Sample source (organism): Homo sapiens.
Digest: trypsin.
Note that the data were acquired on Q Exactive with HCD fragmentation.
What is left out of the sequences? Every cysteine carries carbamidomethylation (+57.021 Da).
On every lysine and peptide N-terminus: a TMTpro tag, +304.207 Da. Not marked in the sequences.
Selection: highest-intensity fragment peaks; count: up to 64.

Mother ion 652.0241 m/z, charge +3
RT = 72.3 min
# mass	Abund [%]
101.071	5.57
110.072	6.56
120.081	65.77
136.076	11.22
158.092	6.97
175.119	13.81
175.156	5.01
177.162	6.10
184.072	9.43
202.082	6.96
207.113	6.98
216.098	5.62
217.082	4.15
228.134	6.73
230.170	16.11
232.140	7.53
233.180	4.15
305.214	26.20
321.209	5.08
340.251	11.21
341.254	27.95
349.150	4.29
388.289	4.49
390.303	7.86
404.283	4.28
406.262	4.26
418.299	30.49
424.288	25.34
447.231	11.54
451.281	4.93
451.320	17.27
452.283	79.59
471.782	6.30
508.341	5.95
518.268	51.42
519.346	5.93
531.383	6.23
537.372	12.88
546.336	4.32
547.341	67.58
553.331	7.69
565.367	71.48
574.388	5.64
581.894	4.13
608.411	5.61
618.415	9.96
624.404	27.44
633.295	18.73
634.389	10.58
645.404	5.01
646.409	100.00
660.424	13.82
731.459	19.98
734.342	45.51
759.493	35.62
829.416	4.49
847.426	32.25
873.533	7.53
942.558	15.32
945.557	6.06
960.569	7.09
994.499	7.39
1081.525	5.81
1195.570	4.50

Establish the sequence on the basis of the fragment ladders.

Precursor at m/z 652.0241 and 3+, hence neutral mass 1953.050 Da.

Stepping through the y ions from the C-terminus, beginning from water plus a proton (19.018):
y1 175.119: +156.101 = R
y2 232.140: +57.021 = G
y4 447.231: +215.091 = a gap that could be N + T, or Q + S
y5 518.268: +71.037 = A
y6 633.295: +115.027 = D
y7 734.342: +101.047 = T
y8 847.426: +113.084 = L/I
y9 994.499: +147.073 = F
y10 1081.525: +87.026 = S
y11 1195.570: +114.045 = N
Step from the last y ion to MH+: 758.49 = a stretch of undetermined residues

b-ion ladder, read starting at the N-terminus, from a single proton (1.007):
b1 418.299: +417.292 = L/I with the terminal +304.21
b2 547.341: +129.042 = E
b3 646.409: +99.068 = V
b4 759.493: +113.084 = L/I
b5 873.533: +114.040 = N
b6 960.569: +87.036 = S

These steps get as far as LEVLNSFLTDA[gap 215.091]GR, leaving the gaps open. L stands for leucine or isoleucine, which have the same mass.

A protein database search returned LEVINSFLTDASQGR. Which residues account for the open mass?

215.091 = SQ (calculated 215.091)
Whole peptide: calculated 1953.049 Da, measured 1953.050.

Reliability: 99%
What each peak is:
m/z 646.41: b3
m/z 547.34: b2
m/z 120.08: immonium F
m/z 518.27: y5
m/z 734.34: y7
m/z 759.49: b4
m/z 847.43: y8
m/z 418.30: b1
m/z 305.21: whole tag
m/z 633.30: y6
m/z 942.56: b6-18
m/z 175.12: y1
m/z 447.23: y4
m/z 618.42: a3
m/z 184.07: int NS-18
m/z 390.30: a1
m/z 873.53: b5
m/z 232.14: y2
m/z 994.50: y9
m/z 960.57: b6
m/z 158.09: y1-17
m/z 202.08: int NS
m/z 228.13: int IN
m/z 519.35: a2
m/z 1081.53: y10
m/z 216.10: int SQ
m/z 101.07: immonium Q
m/z 1195.57: y11
m/z 829.42: y8-18
m/z 349.15: int NSF
m/z 217.08: int TD